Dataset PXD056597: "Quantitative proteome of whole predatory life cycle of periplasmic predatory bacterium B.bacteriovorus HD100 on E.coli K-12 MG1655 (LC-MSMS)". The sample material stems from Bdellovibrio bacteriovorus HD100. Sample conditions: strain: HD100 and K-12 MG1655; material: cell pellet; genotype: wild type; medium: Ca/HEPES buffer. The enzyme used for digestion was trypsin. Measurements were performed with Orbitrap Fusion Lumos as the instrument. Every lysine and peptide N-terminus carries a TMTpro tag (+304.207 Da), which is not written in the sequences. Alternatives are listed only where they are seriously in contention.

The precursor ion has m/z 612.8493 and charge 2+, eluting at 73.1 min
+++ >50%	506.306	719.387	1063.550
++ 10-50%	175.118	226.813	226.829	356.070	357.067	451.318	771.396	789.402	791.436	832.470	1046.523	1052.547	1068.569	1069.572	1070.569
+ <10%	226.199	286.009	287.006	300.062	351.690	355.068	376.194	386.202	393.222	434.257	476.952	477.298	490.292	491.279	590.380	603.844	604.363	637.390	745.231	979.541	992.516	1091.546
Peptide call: EGLDIFAR [leaning]; else EGLDLFAR [doubtful]
I/L variants: identical fragment masses.
Measured neutral mass: 1223.684 Da
What each peak is (top candidate): 175.118 y1 | 376.194 y3-NH3 | 393.222 y3 | 434.257 b1 | 491.279 b2 | 506.306 y4 | 603.844 parent-H2O²⁺ | 604.363 b3 | 719.387 b4 | 791.436 y7 | 832.470 b5 | 979.541 b6